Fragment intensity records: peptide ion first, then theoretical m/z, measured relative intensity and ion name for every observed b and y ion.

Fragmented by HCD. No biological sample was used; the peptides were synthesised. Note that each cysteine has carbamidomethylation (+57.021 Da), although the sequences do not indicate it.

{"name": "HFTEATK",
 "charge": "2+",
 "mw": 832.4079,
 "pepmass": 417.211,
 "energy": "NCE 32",
 "mz_values": [147.113, 248.160, 285.135, 319.198, 515.225, 549.288, 586.262, 696.356],
 "intensity_values": [10000, 4507, 9927, 2456, 1613, 6255, 2668, 5239],
 "label": ["y1", "y2", "b2", "y3", "b4", "y5", "b5", "y6"]}

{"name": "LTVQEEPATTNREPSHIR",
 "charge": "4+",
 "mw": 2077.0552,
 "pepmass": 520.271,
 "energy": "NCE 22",
 "mz_values": [215.139, 305.177, 370.532, 404.214, 442.266, 460.244, 503.259, 504.770, 546.273, 555.294, 571.309, 588.959, 605.818, 609.347, 621.982, 641.337, 655.664, 689.863, 700.351, 735.365, 754.384, 818.906, 868.441, 882.935],
 "intensity_values": [3047, 402, 127, 551, 911, 8428, 395, 551, 1541, 2014, 1348, 5347, 5640, 357, 7432, 1906, 1282, 10000, 1997, 187, 1354, 4080, 183, 1046],
 "label": ["b2", "y5++", "y9+++", "y10+++", "b4", "y12+++", "y13+++", "y8++", "y14+++", "y9++", "b5", "y15+++", "y10++", "y5", "y16+++", "y11++", "y17+++", "y12++", "b6", "b13++", "y13++", "y14++", "b8", "y15++"]}

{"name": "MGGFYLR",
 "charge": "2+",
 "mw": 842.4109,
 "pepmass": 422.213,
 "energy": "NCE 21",
 "mz_values": [175.119, 189.069, 246.091, 288.203, 299.671, 328.182, 356.692, 393.159, 451.266, 556.222, 598.335, 655.356, 712.378],
 "intensity_values": [279, 1500, 548, 264, 56, 56, 69, 138, 1365, 38, 600, 2949, 10000],
 "label": ["y1", "b2", "b3", "y2", "y4++", "y5++", "y6++", "b4", "y3", "b5", "y4", "y5", "y6"]}